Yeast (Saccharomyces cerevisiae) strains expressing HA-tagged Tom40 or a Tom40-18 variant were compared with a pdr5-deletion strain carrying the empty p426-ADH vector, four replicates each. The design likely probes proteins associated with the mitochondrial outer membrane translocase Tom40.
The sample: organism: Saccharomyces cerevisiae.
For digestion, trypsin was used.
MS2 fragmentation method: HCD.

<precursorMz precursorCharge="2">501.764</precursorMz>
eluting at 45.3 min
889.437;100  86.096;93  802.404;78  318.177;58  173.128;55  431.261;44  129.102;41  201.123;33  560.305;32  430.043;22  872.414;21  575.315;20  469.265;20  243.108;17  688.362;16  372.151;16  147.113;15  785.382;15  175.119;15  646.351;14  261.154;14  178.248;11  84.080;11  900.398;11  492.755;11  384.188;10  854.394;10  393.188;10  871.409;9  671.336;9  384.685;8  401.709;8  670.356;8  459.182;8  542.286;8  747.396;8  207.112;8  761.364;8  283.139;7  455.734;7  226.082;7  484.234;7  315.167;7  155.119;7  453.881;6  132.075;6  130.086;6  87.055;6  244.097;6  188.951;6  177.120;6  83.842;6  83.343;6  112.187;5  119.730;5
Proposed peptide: LSNQEIGNK
Posterior probability: 0.99
Mods: none
Calculated monoisotopic mass: 1001.5142 Da
Intensity explained: 72%
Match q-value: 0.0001
Precursor neutral mass: 1001.513 Da
Order taken from the database: none
Labelled peaks:
147.113 y(1)
261.154 y(2)
318.177 y(3)
431.261 y(4)
560.305 y(5)
688.362 y(6)
802.404 y(7)
401.709 y(7)²⁺
889.437 y(8)
201.123 b(2)
315.167 b(3)
129.102 y(1)-H2O
130.086 y(1)-NH3
670.356 y(6)-H2O
671.336 y(6)-NH3
785.382 y(7)-NH3
872.414 y(8)-NH3
173.128 a(2)
492.755 prec-H2O²⁺
243.108 NQ internal
372.151 NQE internal
459.182 SNQE internal
84.080 imm K-NH3
86.096 imm L/I
87.055 imm N